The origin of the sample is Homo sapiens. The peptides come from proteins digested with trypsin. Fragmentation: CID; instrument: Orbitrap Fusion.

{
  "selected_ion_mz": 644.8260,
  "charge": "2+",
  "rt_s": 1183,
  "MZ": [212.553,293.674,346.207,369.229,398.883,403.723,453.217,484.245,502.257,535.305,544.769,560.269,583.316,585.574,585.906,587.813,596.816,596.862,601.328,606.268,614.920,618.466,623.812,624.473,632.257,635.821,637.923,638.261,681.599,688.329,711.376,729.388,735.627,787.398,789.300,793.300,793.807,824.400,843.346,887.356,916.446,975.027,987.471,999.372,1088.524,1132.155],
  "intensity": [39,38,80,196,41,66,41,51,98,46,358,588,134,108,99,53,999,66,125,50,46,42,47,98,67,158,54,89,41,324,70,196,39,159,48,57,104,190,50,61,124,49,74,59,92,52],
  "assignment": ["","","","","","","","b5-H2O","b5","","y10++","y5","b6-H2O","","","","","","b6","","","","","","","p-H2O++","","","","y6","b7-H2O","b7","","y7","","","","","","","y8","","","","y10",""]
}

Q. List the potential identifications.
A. TVTAEVQPQCGR
Estimated confidence: 99%

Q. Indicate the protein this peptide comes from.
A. Prolyl 3-hydroxylase 1 (P3H1, Q32P28), residues 636 to 647.

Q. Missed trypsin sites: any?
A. Zero.